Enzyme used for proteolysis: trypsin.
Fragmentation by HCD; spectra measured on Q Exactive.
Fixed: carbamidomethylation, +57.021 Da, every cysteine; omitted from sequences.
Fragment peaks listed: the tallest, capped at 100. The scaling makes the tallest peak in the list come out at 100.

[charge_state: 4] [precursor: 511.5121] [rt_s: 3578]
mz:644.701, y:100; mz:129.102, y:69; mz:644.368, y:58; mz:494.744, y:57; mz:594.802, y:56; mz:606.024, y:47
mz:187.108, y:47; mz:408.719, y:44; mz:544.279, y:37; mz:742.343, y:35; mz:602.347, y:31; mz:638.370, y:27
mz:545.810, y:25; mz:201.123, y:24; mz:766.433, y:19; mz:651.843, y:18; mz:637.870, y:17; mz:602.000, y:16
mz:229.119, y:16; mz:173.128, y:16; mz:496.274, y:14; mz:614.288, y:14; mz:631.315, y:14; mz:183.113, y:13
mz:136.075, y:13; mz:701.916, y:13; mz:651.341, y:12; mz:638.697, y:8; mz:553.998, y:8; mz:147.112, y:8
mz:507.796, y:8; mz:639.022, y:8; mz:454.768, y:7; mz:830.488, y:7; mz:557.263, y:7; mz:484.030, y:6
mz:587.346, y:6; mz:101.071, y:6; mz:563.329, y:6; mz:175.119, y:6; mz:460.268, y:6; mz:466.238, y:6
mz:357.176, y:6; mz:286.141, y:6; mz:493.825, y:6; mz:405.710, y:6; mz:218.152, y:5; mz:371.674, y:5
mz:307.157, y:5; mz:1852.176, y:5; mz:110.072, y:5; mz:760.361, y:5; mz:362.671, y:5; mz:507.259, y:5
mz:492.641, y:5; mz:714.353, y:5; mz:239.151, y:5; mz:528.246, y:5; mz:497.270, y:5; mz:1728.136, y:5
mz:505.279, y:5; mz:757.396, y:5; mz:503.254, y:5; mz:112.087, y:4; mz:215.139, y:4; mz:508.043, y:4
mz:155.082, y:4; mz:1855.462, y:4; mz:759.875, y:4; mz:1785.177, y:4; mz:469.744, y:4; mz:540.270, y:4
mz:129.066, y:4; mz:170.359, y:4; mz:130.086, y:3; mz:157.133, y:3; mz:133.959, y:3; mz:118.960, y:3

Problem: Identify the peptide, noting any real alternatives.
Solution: VREGDGQLTVGDAGLDRER (0.99)

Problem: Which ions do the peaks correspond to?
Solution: 101.071: immonium Q | 112.087: immonium R-17 | 175.119: y1 | 239.151: b2-17 | 286.141: internal GLD | 357.176: internal DAGL | 362.671: b7-18^2 | 371.674: b7^2 | 408.719: y7^2 | 460.268: y3 | 466.238: y8^2 | 469.744: b9-18^2 | 494.744: y9^2 | 507.259: precursor-17^4 | 544.279: y10^2 | 557.263: b5 | 594.802: y11^2 | 614.288: b6 | 651.341: y12^2 | 651.843: y12^2 13C | 714.353: a7 | 742.343: b7

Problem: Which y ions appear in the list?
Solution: y1, y3, y7, y8, y9, y10, y11 and y12.

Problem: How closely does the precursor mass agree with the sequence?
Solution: theoretical_mz=511.5108; error=+2.5 ppm.

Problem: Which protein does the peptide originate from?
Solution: Protocadherin-8 (Pcdh8, Q7TSK3), residues 76 to 94.

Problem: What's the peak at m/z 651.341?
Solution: The peak at m/z 651.341 is the ion y12^2, which here means the last 12 residues (LTVGDAGLDRER), charge 2+.